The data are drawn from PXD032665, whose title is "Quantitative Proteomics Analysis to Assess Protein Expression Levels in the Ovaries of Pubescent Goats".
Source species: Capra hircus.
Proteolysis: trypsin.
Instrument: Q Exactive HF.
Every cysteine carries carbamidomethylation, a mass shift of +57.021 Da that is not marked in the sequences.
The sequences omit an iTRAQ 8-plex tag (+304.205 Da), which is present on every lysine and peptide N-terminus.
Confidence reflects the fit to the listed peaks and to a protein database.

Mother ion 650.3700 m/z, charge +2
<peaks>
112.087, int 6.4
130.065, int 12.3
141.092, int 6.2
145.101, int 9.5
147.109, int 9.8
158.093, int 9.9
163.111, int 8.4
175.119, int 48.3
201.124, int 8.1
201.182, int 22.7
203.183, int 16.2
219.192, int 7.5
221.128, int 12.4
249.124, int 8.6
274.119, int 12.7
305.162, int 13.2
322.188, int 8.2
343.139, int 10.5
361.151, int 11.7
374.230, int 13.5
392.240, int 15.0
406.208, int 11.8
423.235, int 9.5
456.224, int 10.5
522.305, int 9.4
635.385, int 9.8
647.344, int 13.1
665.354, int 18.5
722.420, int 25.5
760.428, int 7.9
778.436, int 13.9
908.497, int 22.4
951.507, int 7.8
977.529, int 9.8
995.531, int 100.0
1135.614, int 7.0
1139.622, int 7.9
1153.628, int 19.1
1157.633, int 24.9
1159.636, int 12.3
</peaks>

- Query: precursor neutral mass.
  1298.725 Da, calculated as (m/z − 1.00728) × 2.

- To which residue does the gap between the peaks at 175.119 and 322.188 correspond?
  The distance between the peaks is 147.069, which fits the residue mass of phenylalanine (F), 147.068.

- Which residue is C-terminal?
  Residue: arginine (R).

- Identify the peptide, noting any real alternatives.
  1. SWSLVTFR - almost certain, 99%

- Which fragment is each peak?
  175.119 (y1); 722.420 (y6); 908.497 (y7); 665.354 (b3); 392.240 (b1); 778.436 (b4); 305.162 (y2-NH3); 647.344 (b3-H2O); 406.208 (y3-NH3); 158.093 (y1-NH3); 635.385 (y5); 423.235 (y3); 522.305 (y4); 322.188 (y2); 760.428 (b4-H2O); 112.087 (immonium R-NH3)